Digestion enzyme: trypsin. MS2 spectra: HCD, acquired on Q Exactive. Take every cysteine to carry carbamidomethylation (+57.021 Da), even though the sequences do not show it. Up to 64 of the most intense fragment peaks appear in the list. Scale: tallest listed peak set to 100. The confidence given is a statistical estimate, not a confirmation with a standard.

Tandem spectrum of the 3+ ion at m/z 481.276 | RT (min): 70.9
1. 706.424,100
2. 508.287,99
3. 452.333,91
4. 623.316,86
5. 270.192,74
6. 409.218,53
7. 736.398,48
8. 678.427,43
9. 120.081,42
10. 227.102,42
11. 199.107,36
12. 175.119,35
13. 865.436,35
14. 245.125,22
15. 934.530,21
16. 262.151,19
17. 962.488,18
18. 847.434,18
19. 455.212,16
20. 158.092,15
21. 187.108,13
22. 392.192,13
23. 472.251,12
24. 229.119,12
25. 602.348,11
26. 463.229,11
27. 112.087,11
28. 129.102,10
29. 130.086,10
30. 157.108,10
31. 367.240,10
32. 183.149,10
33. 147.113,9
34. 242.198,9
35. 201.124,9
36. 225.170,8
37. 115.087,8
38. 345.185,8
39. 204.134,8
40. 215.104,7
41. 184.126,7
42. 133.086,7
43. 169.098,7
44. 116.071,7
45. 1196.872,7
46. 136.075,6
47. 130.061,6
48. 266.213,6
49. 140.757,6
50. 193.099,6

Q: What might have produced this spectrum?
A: RLPLPELDVFSR
Conf.: firm, 99%
Next best: none

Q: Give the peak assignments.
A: 112.09 is immonium R-17, 120.08 is immonium F, 157.11 is y1-18, 158.09 is y1-17, 175.12 is y1, 184.13 is b3^2, 187.11 is int(DV-28), 199.11 is int(PE-28), 201.12 is int(LD-28), 215.10 is int(DV), 227.10 is int(PE), 229.12 is int(LD), 242.20 is a2, 245.13 is y2-17, 262.15 is y2, 270.19 is b2, 367.24 is b3, 392.19 is y3-17, 409.22 is y3, 455.21 is int(PELD), 508.29 is y4, 623.32 is y5, 678.43 is a6, 706.42 is b6, 736.40 is y6, 847.43 is y7-18, 865.44 is y7, 934.53 is b8, 962.49 is y8

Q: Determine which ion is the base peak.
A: The signal at m/z 706.424 is annotated b6: the first 6 residues (RLPLPE), charge 1+.

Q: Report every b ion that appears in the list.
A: b2, b3, b6 and b8.

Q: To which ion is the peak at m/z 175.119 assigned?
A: m/z 175.119 is assigned as y1, that is, the last residue (R), charge 1+.